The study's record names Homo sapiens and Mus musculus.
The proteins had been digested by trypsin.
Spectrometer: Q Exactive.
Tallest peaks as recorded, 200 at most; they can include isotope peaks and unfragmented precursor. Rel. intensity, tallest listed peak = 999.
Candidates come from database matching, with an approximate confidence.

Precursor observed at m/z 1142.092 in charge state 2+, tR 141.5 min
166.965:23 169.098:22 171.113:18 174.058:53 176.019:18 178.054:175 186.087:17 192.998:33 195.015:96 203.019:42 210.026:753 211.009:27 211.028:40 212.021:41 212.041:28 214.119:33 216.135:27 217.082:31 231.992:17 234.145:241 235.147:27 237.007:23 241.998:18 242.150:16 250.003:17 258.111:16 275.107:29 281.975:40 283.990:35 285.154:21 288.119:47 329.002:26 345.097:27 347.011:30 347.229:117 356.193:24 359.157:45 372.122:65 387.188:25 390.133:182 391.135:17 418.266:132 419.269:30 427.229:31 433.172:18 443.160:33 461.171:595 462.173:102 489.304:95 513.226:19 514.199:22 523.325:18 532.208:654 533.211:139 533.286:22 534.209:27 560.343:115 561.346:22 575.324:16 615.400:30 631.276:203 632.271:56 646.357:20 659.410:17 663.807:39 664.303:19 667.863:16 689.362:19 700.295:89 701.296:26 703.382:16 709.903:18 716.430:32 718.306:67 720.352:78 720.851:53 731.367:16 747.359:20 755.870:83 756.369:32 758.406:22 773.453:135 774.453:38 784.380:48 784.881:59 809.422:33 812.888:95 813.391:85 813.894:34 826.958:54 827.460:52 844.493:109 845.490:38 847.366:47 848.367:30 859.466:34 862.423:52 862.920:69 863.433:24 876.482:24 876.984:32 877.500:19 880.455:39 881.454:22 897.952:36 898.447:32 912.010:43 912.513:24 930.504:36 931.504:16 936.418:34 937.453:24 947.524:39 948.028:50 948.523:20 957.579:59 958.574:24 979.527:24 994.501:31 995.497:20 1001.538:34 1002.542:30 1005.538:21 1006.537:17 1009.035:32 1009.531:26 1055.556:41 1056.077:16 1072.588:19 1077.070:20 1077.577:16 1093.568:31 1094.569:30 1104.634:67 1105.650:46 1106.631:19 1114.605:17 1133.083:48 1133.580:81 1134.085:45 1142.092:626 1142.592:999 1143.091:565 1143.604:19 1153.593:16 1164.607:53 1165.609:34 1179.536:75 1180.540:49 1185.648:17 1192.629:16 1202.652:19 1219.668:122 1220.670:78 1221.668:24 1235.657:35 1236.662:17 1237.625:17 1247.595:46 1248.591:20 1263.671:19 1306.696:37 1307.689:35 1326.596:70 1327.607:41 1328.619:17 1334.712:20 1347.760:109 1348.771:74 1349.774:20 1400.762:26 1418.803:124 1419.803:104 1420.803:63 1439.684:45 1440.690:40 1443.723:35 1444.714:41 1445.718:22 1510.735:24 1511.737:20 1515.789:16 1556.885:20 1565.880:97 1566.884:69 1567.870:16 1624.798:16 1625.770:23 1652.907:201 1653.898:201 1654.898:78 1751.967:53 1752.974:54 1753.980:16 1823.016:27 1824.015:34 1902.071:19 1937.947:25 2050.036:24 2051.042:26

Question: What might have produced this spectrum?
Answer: [+42.0106]-MTDAAVSFAKDFLAGGVAAAISK (prob. 99%)

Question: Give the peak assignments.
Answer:
171.11	int AV
174.06	b1
186.09	int AGG
214.12	int GGV
216.14	y2-H2O
217.08	int TD
234.15	y2
235.15	y2 M+1
242.15	int AAV
258.11	int DAA
275.11	b2
285.15	int AGGV
288.12	int TDA
347.23	y3
359.16	int TDAA
372.12	b3-H2O
390.13	b3
391.14	b3 M+1
418.27	y4
419.27	y4 M+1
443.16	b4-H2O
461.17	b4
462.17	b4 M+1
489.30	y5
514.20	b5-H2O
532.21	b5
533.21	b5 M+1
560.34	y6
561.35	y6 M+1
631.28	b6
659.41	y7
663.81	b12++
664.30	b12++ M+1
700.30	b7-H2O
701.30	b7-H2O M+1
709.90	y15++
716.43	y8
718.31	b7
720.35	b13++
720.85	b13++ M+1
747.36	b14-NH3++
755.87	b14++
756.37	b14++ M+1
773.45	y9
774.45	y9 M+1
784.38	b15++
784.88	b15++ M+1
812.89	b16++
813.39	b16++ M+1
813.89	b16++ M+2
826.96	y17++
827.46	y17++ M+1
844.49	y10
845.49	y10 M+1
847.37	b8-H2O
848.37	b8-H2O M+1
862.42	b17++
862.92	b17++ M+1
876.48	y18++
876.98	y18++ M+1
897.95	b18++
898.45	b18++ M+1
912.01	y19++
912.51	y19++ M+1
936.42	b9
947.52	y20++
948.03	y20++ M+1
948.52	y20++ M+2
957.58	y11
958.57	y11 M+1
1055.56	y22++
1104.63	y12
1133.08	prec-H2O++
1133.58	prec-NH3++
1134.09	prec-NH3++ M+1
1142.09	prec++
1142.59	prec++ M+1
1143.09	prec++ M+2
1179.54	b11
1180.54	b11 M+1
1202.65	y13-NH3
1219.67	y13
1220.67	y13 M+1
1221.67	y13 M+2
1326.60	b12
1327.61	b12 M+1
1328.62	b12 M+2
1347.76	y14
1348.77	y14 M+1
1349.77	y14 M+2
1418.80	y15
1419.80	y15 M+1
1420.80	y15 M+2
1439.68	b13
1440.69	b13 M+1
1510.74	b14
1511.74	b14 M+1
1565.88	y16
1566.88	y16 M+1
1652.91	y17
1653.90	y17 M+1
1654.90	y17 M+2
1751.97	y18
1752.97	y18 M+1
1753.98	y18 M+2
1823.02	y19
1824.02	y19 M+1
2050.04	b21
2051.04	b21 M+1

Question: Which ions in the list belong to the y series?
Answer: y2, y3, y4, y5, y6, y7, y8, y9, y10, y11, y12, y13, y14, y15, y16, y17, y18, y19, y20 and y22.

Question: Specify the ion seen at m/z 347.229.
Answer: What appears at m/z 347.229 is y3, namely the last 3 residues (ISK), charge 1+.

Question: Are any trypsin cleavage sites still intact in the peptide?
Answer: It contains 1, located after K10.